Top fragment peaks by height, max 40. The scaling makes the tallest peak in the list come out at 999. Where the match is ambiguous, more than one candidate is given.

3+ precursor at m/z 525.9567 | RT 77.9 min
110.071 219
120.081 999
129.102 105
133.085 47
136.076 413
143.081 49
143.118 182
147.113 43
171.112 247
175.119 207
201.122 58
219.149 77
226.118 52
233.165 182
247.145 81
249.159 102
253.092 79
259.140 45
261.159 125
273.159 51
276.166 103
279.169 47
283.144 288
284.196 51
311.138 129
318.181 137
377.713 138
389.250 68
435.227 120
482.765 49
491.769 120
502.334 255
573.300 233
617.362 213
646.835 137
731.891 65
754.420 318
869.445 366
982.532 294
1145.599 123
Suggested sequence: LGLFYLDHDLITR
P(correct): 0.99
Mods: none; Theoretical neutral mass: 1574.8457 Da; Matched intensity: 89%; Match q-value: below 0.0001; From protein: 26S proteasome non-ATPase regulatory subunit 6 (Rpn7, Q9V3G7); Residues: 147-159; Neutral mass: 1574.848 Da; Residues whose order the peaks leave open: none
Assignments: 175.119 (y_1), 276.166 (y_2), 389.250 (y_3), 502.334 (y_4), 617.362 (y_5), 754.420 (y_6), 377.713 (y_6^2+), 869.445 (y_7), 435.227 (y_7^2+), 982.532 (y_8), 491.769 (y_8^2+), 1145.599 (y_9), 573.300 (y_9^2+), 646.835 (y_10^2+), 731.891 (y_12^2+), 171.112 (b_2), 284.196 (b_3), 259.140 (y_2-NH3), 482.765 (y_8-H2O^2+), 143.118 (a_2), 233.165 (int. LF-CO), 253.092 (int. DH), 261.159 (int. LF), 283.144 (int. FY-CO), 311.138 (int. FY), 318.181 (int. GLF), 110.071 (imm H), 120.081 (imm F), 136.076 (imm Y)

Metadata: The analysed material came from Drosophila melanogaster. Cleaved with trypsin. Setup: Q Exactive, HCD.